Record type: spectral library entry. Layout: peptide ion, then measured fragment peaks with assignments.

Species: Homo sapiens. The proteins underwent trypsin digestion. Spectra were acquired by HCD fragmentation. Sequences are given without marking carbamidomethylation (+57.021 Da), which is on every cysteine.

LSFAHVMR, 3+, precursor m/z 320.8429
101.0603 59
106.4792 17
110.0719 330 immonium H
111.1174 29
112.0876 17 immonium R-NH3
115.0759 25
120.0813 300 immonium F
125.1077 36
129.0552 15
135.0658 21
141.5719 17
147.5441 16
149.0237 30
152.7666 14
155.1184 25
157.8502 15
162.0917 34
166.0617 20
169.1954 62
171.0658 16
173.1290 129 a(2)
175.1194 213 y(1)
178.7594 15
181.1088 62 internal AH-CO
191.1184 91
192.0772 29
201.1241 60 b(2)
204.0085 14
207.1133 999 internal SF-CO
208.9536 61
209.1038 163 internal AH
209.1405 28 internal HV-CO
209.8343 712
209.8404 147
210.9507 79
215.3113 15
222.8995 15
225.5112 16
227.2376 60
233.5959 16
235.1082 364 internal SF
237.1347 27 internal HV
238.0940 18
239.2303 15
247.0291 17
262.0587 19
262.1524 16
271.6473 301 y(4) 2+
289.1334 16 y(2)-NH3
297.8921 29
302.9202 17
303.1446 22
303.2896 36
304.2692 34
306.1450 35 internal SFA
306.1596 161 y(2)
307.1656 195 y(5) 2+
323.8653 16
351.5431 18
354.2660 16
356.1722 27 internal FAH
380.7005 98 y(6) 2+
405.2285 552 y(3)
415.2094 78 y(7)-H2O 2+
424.2161 199 y(7) 2+
443.2040 74 internal SFAH
455.2411 18 internal FAHV
514.2772 17
517.5844 19
542.2883 607 y(4)
596.2990 18 y(5)-NH3
596.3742 16
613.3254 998 y(5)
885.7268 18
P(correct): 99%

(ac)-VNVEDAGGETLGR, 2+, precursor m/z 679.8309
101.0714 34
102.0554 94 immonium E
112.0875 25 immonium R-NH3
112.1497 16
114.0918 371 a(1)
114.0991 26
116.0708 26
120.0812 100
120.2121 19
127.0873 33
129.1027 93
130.0865 17
136.0760 92
138.4340 17
141.1029 37
142.0866 624 b(1)
147.1129 38
155.0820 24
157.1333 30
158.0931 84 y(1)-NH3
159.0768 29 internal DA-CO
160.0428 38
169.0976 97
171.1132 24 internal LG
175.1192 205 y(1)
183.0557 34
183.1132 21
186.1239 407 internal NV-CO
187.0715 69 internal DA
187.1086 33
187.1443 28 internal TL-CO
193.0644 72
197.0921 34
201.1230 71 internal VE-CO
210.0264 28
214.1178 193 internal NV
215.1174 25 y(2)-NH3
215.1394 71 internal TL
226.1187 68
228.1331 18 a(2)
229.1193 80 internal VE
231.0982 216 internal ET
232.1408 229 y(2)
244.0921 25 internal DAG
245.0786 21 internal ED
256.1019 35
256.1294 999 b(2)
294.1115 20
298.1398 25
309.1954 19
310.1754 44
315.1281 21 internal AGGE
326.1357 26 internal VED-H2O
327.2028 231 a(3)
343.1634 25 internal NVE
344.1444 22 internal VED
345.2263 31 y(3)
354.1774 28
355.1980 284 b(3)
428.2619 23 y(4)-H2O
429.5923 19
430.1619 20
441.1640 42
446.2729 197 y(4)
458.1882 39 internal NVED
484.2408 43 b(4)
512.2081 20
632.3374 124 y(6)
689.3583 438 y(7)
760.3974 486 y(8)
875.4232 520 y(9)
986.4519 161 y(10)-H2O
1004.4666 719 y(10)
1006.4607 27
1103.5295 90 y(11)
P(correct): 99%

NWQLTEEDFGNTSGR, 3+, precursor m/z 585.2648
110.0717 138
113.0710 19
115.0866 28
115.6442 20
116.0711 24
120.0814 999 immonium F
126.3379 17
127.0495 22
128.0826 29
129.0663 45
129.1025 67
130.0652 117
130.0866 26
136.0758 27
140.0710 18
141.1018 23
142.0618 37
143.0825 32
143.1182 59
147.1132 54
153.0661 23
158.0931 43 y(1)-NH3
159.0920 69 immonium W
169.0756 32
169.1308 22
171.0765 33
171.1131 40
175.1194 248 y(1)
181.0619 43
186.1246 49
187.0895 24
193.0972 28
196.1445 26
197.1299 36
197.2112 27
198.0895 32 internal NT-H2O
200.7638 25
201.1243 23
203.1039 34 internal TE-CO
205.0987 49 internal FG
211.1072 26
213.0877 41 internal TE-H2O
214.1554 27 internal QL-CO
216.1000 54 internal NT
225.1246 27
227.0670 66
231.0978 115 internal TE
232.1415 114 y(2)
235.1086 178 internal DF-CO
239.0830 29
241.0829 49
242.1505 47 internal QL
255.0196 39
263.1034 26 internal DF
263.3590 25
272.1709 31
273.1367 200 a(2)
283.1061 38
284.1039 43 b(2)-NH3
290.5042 28
298.1168 38
301.1309 129 b(2)
319.1736 238 y(3)
386.5398 30
409.9600 29
412.1598 46 b(3)-NH3
420.2231 205 y(4)
429.1904 364 b(3)
462.2974 30
496.9936 130
516.2554 53 y(5)-H2O
517.2399 70 y(5)-NH3
528.3303 59
534.2635 323 y(5)
542.2821 51
557.2371 36
573.2756 207 y(6)-H2O
574.2587 243 y(6)-NH3
591.2867 829 y(6)
616.8638 33
626.3008 42 b(5)-NH3
690.3186 34
738.3489 256 y(7)
757.4000 51
848.8162 35
853.3791 44 y(8)
1237.5613 40
1266.3956 37
1596.9692 40
P(correct): 99%

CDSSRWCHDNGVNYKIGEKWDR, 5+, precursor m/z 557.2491
226.1187 70
230.0576 120
230.0795 30
230.1010 139 y(3)-NH3 2+
240.1340 65
246.1273 82
248.0701 30 a(2)
250.1189 196 internal NY-CO
253.0936 32 internal HD
271.1396 69 internal NGV
276.0648 112 b(2)
278.1136 65 internal NY
287.0988 55 internal DNG
290.1454 180 y(2)
292.1651 121 internal YK
389.1818 37
395.6957 159 y(6) 2+
406.2080 74 internal NYK
424.1584 29 internal HDNG
425.1554 31
428.2474 29 internal KIGE
440.1606 70 b(10) 3+
440.4938 79 b(10) 3+ M+1
452.2378 304 y(7) 2+
453.1637 63
459.1664 68 b(11) 3+
459.5008 88 b(11) 3+ M+1
465.1881 92
476.2250 612 y(3)
477.2381 141
482.8596 30
516.2855 270 y(8) 2+
517.2801 105
519.2917 92 internal NYKI
522.2106 33
522.6944 129
531.2075 87
543.7787 35
545.2025 58 b(8) 2+
549.2035 32
550.6469 41
550.7153 130
553.8460 59 p-NH3 5+
554.0463 142 p-NH3 5+ M+1
554.2433 127 p-NH3 5+ M+2
554.4464 66 p-NH3 5+ M+3
577.7422 32
578.2398 58
594.2004 107 b(9)-NH3 2+
597.8172 173 y(9) 2+
602.7166 158 b(9) 2+
602.8111 60
604.3217 254 y(4)
606.2289 31 b(5)
608.2341 95
615.8170 28
623.2891 79
623.5427 95
627.5483 125
627.8004 215
635.2451 47
643.7664 28
646.3229 140 y(10)-NH3 2+
651.2239 133 b(10)-NH3 2+
654.8384 320 y(10) 2+
656.3003 128
656.5569 144
657.7736 81
659.7318 128 b(10) 2+
671.2195 69
674.2474 61
677.2873 29
679.2438 61 b(11)-H2O 2+
679.7366 356 b(11)-NH3 2+
688.2480 552 b(11) 2+
704.3724 36 y(11) 2+
706.2721 30
714.7911 67
715.2660 147
715.7781 78
723.7865 73
729.2722 82 b(12)-NH3 2+
732.8867 146 y(12) 2+
733.3681 184 y(5)
737.7800 112 b(12) 2+
773.3615 76 y(6)-NH3
786.2813 115
789.9027 83 y(13) 2+
790.3839 999 y(6)
792.2944 29
794.8030 121 b(13) 2+
847.4410 51
847.9159 32
853.8268 30
867.8264 34 b(14)-NH3 2+
876.3390 83 b(14) 2+
903.4683 632 y(7)
935.3134 35 b(7)-NH3
952.3419 114 b(7)
1031.5594 149 y(8)
P(correct): 99%

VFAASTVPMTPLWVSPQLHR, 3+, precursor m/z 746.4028
120.0810 831 immonium F
129.1020 82
130.0858 46
136.0757 76
147.1131 65
153.1027 52
155.0816 62
159.0916 130 immonium W
173.1284 98 internal TV-CO
175.1192 74 y(1)
183.1135 54 internal TV-H2O
183.1497 64 internal PL-CO
185.1649 67
197.1284 69 internal VP
199.1058 61 internal TP
201.1230 100 internal TV
211.1435 80 internal PL
212.1030 65
219.1129 87 internal FA
219.1491 990 a(2)
226.1181 64 internal PQ
229.0996 293 internal PM
246.1792 75
247.1448 677 b(2)
251.1024 71
254.9845 61
258.1073 72
272.8328 60
289.5266 61
290.4290 62
313.1491 122 internal SPQ
318.1802 612 b(3)
330.1464 457 internal PMT
331.1562 88
341.1820 110
384.2254 77
389.2171 134 b(4)
412.2202 107 internal VSPQ
516.0206 85
541.2791 109
555.7941 71
616.3221 80
616.8456 366 y(10) 2+
650.3699 398 y(5)
658.3667 150
667.3723 265 y(11) 2+
682.0063 91
685.1371 85
696.3483 85
737.4079 824 y(6)
738.3976 259
757.2957 82
772.4105 380 y(13)-H2O 2+
781.4164 999 y(13) 2+
830.9509 154 y(14) 2+
831.4488 284 y(14) 2+ M+1
836.4739 599 y(7)
868.7393 83
888.4154 133
997.5076 103
1022.5450 330 y(8)
1023.5557 350 y(8) M+1
1232.6881 965 y(10)
1333.7288 141 y(11)
1561.8307 445 y(13)
P(correct): 99%

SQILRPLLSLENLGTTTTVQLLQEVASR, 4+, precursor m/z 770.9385
173.1293 67 internal LS-CO
175.1191 167 y(1)
181.0609 56
185.0928 54
192.9657 26
199.0712 27 b(2)-NH3
199.1800 41 internal IL-CO
201.1246 55 internal LS
211.1435 42 internal PL
216.0982 357 b(2)
217.0826 30
226.0859 26
227.1758 26 internal IL
228.1345 59 internal NL
242.1147 32
242.1499 75 internal QI
243.1336 26 internal LE
244.0932 32 internal EN
256.1528 27
258.1096 30 internal QE
262.1516 259 y(2)
268.1281 54
308.2125 28
324.2252 30
329.1830 114 b(3)
330.1670 45 internal SLE
333.1882 398 y(3)
336.1762 41 y(6)-H2O 2+
343.1614 41
357.1757 36 internal LEN
426.1996 71
432.2563 446 y(4)
444.2098 115 internal SLEN
496.3115 41
504.8124 112 b(9) 2+
511.3368 34 internal QILR
522.2910 51 y(9) 2+
525.2714 42
543.2835 35 y(5)-H2O
544.2895 44
552.3524 126 b(10)-H2O 2+
557.2960 37
561.2961 485 y(5)
561.8605 44
598.3691 192 b(5)
599.3629 50
614.2263 32
625.8801 147 b(11) 2+
626.3710 169
635.3547 45
654.3159 34
671.3420 69 y(6)-H2O
672.3373 176 y(6)-NH3
682.9005 115 b(12) 2+
683.4026 121 b(12) 2+ M+1
683.8817 46
689.3574 999 y(6)
690.3505 492
709.6924 54
731.4255 45
739.4404 303 b(13) 2+
767.4193 41
784.4240 45 y(7)-H2O
785.4233 156 y(7)-NH3
788.4293 43
802.4406 788 y(7)
808.5026 62 b(7)
809.4941 69
859.9946 42 b(16)-H2O 2+
860.4927 56 b(16)-NH3 2+
915.5262 406 y(8)
921.5882 220 b(8)
923.5637 49
939.5412 52
953.0461 67
961.5303 45 b(18)-NH3 2+
971.4847 41
990.6047 114 b(9)-H2O
1002.0634 68
1008.6210 172 b(9)
1009.6113 160
1011.5682 43
1025.5767 53 y(9)-H2O
1026.5594 62 y(9)-NH3
1043.5906 455 y(9)
1044.5784 444
1075.1016 44 b(20)-NH3 2+
1121.7101 117 b(10)
1122.7068 137 b(10) M+1
1142.6483 140 y(10)
1143.6484 184 y(10) M+1
1243.7139 59 y(11)
1244.6842 62
1250.7540 66 b(11)
1251.7524 149
1364.7753 63 b(12)
1365.7834 154 b(25)-H2O 2+
1937.3781 47
2240.6675 47
3096.8689 50
P(correct): 99%